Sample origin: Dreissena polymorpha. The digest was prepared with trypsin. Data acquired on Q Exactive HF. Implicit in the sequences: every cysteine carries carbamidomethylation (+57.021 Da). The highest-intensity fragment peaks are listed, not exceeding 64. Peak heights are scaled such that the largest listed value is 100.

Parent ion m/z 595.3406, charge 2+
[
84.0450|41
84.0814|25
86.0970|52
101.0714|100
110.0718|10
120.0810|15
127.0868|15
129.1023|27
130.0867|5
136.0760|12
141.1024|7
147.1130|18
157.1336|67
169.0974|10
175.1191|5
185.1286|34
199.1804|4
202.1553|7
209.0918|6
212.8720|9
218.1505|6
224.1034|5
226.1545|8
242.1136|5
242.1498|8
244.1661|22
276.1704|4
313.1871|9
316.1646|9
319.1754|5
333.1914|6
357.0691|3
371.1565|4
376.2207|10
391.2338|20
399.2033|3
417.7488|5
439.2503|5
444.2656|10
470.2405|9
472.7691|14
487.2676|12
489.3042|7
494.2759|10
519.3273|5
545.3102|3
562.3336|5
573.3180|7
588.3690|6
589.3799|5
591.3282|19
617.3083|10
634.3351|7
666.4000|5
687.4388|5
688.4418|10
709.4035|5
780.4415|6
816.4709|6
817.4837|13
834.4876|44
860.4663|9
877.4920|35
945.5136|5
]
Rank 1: ALQPAFK(carb)FPK, 90%
Modifications: carbamylation on K7; Chemical formula: C58H88N14O13; Share of listed intensity explained: 61%; Source protein: KY-like immunoglobulin-like domain-containing protein (DPMN_098605, A0A9D4LCH7); Residues: 119-128; Organism: Dreissena polymorpha; Neutral mass: 1188.667 Da; Stretches of unproven order: A1-L2
Fragment matches: 84.0450: Imm-Q-NH3, 84.0814: Imm-K-NH3, 86.0970: Imm-L/I, 101.0714: Imm-Q, 120.0810: Imm-F, 129.1023: y1-H2O+, 130.0867: y1-NH3+, 147.1130: y1+, 157.1336: a2+, 185.1286: b2+, 226.1545: y2-H2O+, 244.1661: y2+, 313.1871: b3+, 316.1646: PAF internal, 391.2338: y3+, 439.2503: y7++, 487.2676: PAFK(carb) internal, 545.3102: y4-NH3+, 562.3336: y4+, 634.3351: PAFK(carb)F internal, 709.4035: y5+, 780.4415: y6+, 860.4663: y7-NH3+, 877.4920: y7+